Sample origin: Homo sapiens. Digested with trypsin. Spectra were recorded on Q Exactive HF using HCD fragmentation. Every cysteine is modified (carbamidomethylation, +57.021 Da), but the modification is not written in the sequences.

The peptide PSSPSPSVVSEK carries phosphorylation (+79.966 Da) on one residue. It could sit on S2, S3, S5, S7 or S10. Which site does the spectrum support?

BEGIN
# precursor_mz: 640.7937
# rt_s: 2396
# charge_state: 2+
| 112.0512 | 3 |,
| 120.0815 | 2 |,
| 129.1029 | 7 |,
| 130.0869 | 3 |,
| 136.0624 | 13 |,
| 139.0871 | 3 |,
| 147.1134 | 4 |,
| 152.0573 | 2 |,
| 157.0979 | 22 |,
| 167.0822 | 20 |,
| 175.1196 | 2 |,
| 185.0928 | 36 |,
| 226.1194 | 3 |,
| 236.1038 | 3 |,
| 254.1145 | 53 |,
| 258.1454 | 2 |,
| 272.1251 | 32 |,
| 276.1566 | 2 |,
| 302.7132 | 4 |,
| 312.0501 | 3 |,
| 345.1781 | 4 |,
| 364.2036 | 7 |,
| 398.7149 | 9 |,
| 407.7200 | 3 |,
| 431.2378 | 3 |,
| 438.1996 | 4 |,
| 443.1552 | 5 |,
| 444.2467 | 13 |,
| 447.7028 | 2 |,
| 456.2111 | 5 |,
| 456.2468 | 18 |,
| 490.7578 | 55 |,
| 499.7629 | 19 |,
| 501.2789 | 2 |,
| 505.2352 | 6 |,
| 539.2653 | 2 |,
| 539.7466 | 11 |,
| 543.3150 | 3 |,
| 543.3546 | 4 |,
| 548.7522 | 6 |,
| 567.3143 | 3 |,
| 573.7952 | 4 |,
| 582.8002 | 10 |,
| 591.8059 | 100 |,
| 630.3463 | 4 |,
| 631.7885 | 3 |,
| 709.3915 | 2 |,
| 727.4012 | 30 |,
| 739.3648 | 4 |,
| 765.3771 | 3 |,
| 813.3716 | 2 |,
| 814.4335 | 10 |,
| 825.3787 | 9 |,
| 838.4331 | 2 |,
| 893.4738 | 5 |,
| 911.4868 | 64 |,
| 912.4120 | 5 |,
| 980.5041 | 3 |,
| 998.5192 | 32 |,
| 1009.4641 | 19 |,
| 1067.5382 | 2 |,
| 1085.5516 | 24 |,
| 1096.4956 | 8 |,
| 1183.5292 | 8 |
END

The site is S10, and the peptide is written PSSPSPSVVS(ph)EK. Placement on S10 fits y(3) at 443.1552, b(8) at 739.3648 and b(9) at 838.4331; placement on S7 does not. What is seen for y(3) at 443.1552, b(5) at 456.2111 and y(7) at 825.3787 fits S10 and does not fit S5. What is seen for b(3) at 272.1251, y(7) at 825.3787 and y(9) at 1009.4641 fits S10 and does not fit S3.

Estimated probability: 99%
Peaks accounted for:
* 129.1029 = y(1)-H2O
* 130.0869 = y(1)-NH3
* 147.1134 = y(1)
* 157.0979 = a(2)
* 167.0822 = b(2)-H2O
* 185.0928 = b(2)
* 254.1145 = b(3)-H2O
* 258.1454 = y(2)-H2O
* 272.1251 = b(3)
* 276.1566 = y(2)
* 345.1781 = y(3)-H3PO4
* 364.2036 = y(7)-H3PO4^2
* 407.7200 = y(8)-H3PO4^2
* 438.1996 = b(5)-H2O
* 443.1552 = y(3)
* 444.2467 = y(4)-H3PO4
* 447.7028 = y(8)-H2O^2
* 456.2111 = b(5)
* 456.2468 = y(9)-H3PO4^2
* 499.7629 = y(10)-H3PO4^2
* 505.2352 = y(9)^2
* 539.7466 = y(10)-H2O^2
* 543.3150 = y(5)-H3PO4
* 548.7522 = y(10)^2
* 567.3143 = internal-PSPSVV
* 591.8059 = precursor-H3PO4^2
* 630.3463 = y(6)-H3PO4
* 631.7885 = precursor-H2O^2
* 727.4012 = y(7)-H3PO4
* 739.3648 = b(8)
* 814.4335 = y(8)-H3PO4
* 825.3787 = y(7)
* 838.4331 = b(9)
* 911.4868 = y(9)-H3PO4
* 912.4120 = y(8)
* 998.5192 = y(10)-H3PO4
* 1009.4641 = y(9)
* 1085.5516 = y(11)-H3PO4
* 1096.4956 = y(10)
* 1183.5292 = y(11)